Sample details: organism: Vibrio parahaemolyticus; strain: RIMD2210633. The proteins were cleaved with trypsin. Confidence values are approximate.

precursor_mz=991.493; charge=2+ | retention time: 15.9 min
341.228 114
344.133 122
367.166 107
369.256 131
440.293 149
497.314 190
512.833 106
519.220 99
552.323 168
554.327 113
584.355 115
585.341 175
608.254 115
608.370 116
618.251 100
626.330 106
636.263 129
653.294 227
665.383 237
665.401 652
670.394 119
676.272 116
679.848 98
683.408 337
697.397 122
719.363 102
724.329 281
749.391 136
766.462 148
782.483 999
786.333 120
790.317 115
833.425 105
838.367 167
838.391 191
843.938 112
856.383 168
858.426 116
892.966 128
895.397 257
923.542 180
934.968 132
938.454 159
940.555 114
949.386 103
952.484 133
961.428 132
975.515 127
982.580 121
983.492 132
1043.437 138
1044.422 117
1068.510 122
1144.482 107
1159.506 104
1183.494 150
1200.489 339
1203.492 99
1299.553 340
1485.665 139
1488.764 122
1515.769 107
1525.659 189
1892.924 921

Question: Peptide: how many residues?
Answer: The peptide is 20 residues long.

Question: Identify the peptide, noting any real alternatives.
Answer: IINVGSVVGTM[Oxidation]GNAGQTNYA
Confidence in the match: 99%

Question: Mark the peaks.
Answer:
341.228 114 unknown
344.133 122 unknown
367.166 107 y_3
369.256 131 unknown
440.293 149 b_4
497.314 190 b_5
512.833 106 unknown
519.220 99 unknown
552.323 168 unknown
554.327 113 unknown
584.355 115 b_6
585.341 175 unknown
608.254 115 unknown
608.370 116 unknown
618.251 100 unknown
626.330 106 unknown
636.263 129 y_6-NH3
653.294 227 y_6
665.383 237 unknown
665.401 652 b_7-H2O
670.394 119 unknown
676.272 116 unknown
679.848 98 unknown
683.408 337 b_7
697.397 122 unknown
719.363 102 unknown
724.329 281 y_7
749.391 136 unknown
766.462 148 unknown
782.483 999 b_8
786.333 120 unknown
790.317 115 unknown
833.425 105 unknown
838.367 167 y_8
838.391 191 unknown
843.938 112 unknown
856.383 168 unknown
858.426 116 unknown
892.966 128 unknown
895.397 257 y_9
923.542 180 b_10-NH3
934.968 132 unknown
938.454 159 unknown
940.555 114 b_10
949.386 103 unknown
952.484 133 unknown
961.428 132 unknown
975.515 127 unknown
982.580 121 unknown
983.492 132 unknown
1043.437 138 unknown
1044.422 117 unknown
1068.510 122 unknown
1144.482 107 unknown
1159.506 104 unknown
1183.494 150 y_12-NH3
1200.489 339 y_12
1203.492 99 unknown
1299.553 340 y_13
1485.665 139 y_15
1488.764 122 unknown
1515.769 107 unknown
1525.659 189 y_16-NH3
1892.924 921 b_19

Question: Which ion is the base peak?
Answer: Peak at m/z 782.483, assigned b_8: the first 8 residues (IINVGSVV), charge 1+.

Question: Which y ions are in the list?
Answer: y3, y6, y7, y8, y9, y12, y13 and y15.

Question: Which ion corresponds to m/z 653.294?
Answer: The ion at m/z 653.294 is y_6, corresponding to the last 6 residues (GQTNYA), charge 1+.